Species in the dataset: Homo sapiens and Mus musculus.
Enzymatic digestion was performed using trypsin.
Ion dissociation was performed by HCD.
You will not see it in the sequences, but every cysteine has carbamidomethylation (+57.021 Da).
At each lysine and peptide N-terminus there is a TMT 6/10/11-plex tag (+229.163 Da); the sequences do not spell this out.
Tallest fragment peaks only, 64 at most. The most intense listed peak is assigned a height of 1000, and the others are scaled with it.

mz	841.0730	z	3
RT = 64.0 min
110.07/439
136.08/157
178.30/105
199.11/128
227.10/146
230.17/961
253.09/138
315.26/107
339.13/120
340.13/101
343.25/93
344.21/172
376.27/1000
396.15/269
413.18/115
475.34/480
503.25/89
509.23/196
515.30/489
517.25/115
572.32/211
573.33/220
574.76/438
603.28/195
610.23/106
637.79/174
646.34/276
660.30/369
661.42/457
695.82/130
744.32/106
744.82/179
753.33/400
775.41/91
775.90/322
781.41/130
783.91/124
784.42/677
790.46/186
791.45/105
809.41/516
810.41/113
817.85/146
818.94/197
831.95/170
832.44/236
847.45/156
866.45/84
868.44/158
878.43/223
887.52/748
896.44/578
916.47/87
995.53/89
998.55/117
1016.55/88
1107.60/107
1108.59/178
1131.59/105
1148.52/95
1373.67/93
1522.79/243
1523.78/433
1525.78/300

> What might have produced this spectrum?
IGDMYSHDGNADEPEWVK (firm, 99%)

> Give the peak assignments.
- 376.27: y1
- 230.17: whole tag
- 887.52: y5
- 896.44: b6
- 809.41: b5
- 515.30: b3
- 475.34: y2
- 661.42: y3
- 110.07: Imm-H
- 574.76: b8^2+
- 753.33: b12^2+
- 660.30: b10^2+
- 646.34: b4
- 878.43: b6-H2O
- 603.28: b9^2+
- 790.46: y4
- 744.82: b12-NH3^2+
- 868.44: a6
- 136.08: Imm-Y
- 227.10: int EP
- 817.85: b13^2+
- 253.09: int HD
- 695.82: b11^2+
- 781.41: a5
- 199.11: int EP-CO
- 998.55: y6-H2O
- 517.25: b7^2+
- 413.18: int PEW
- 315.26: a1
- 744.32: b12-H2O^2+
- 1131.59: y7
- 340.13: int SHD
- 1148.52: b8
- 343.25: b1
- 1016.55: y6